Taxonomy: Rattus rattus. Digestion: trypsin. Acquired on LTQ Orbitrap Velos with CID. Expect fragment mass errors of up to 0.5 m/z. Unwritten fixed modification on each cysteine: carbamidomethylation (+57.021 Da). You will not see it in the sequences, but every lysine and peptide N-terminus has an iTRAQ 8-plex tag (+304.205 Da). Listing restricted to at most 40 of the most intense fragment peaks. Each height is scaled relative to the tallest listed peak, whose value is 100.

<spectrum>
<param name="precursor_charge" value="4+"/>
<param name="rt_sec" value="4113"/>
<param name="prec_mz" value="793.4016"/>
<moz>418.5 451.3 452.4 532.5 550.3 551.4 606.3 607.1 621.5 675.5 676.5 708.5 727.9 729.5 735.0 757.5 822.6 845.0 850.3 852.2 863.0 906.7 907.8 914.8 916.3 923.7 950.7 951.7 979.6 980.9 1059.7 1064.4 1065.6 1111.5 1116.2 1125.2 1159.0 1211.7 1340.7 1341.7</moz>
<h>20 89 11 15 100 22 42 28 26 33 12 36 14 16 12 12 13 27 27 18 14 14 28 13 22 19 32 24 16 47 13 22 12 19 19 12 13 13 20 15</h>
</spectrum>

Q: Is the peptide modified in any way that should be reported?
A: Modifications to report: none.

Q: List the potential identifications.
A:
1. LQEFQNFEQTFEECISQSAVK, 99%

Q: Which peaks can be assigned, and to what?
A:
y2+: 550.3
y1+: 451.3
y14++: 980.9
b7++: 606.3
y4+: 708.5
b3+: 675.5
b5+: 950.7
y3+: 621.5
b5+ isotope: 951.7
y13++: 916.3
y2+ isotope: 551.4
b8+: 1340.7
b1+: 418.5
y6+ or b12++: 923.7
y12++: 852.2
y2-H2O+: 532.5
b8+ isotope: 1341.7
y10++: 727.9
b7+: 1211.7
b4+: 822.6
b3+ isotope: 676.5
y1+ isotope: 452.4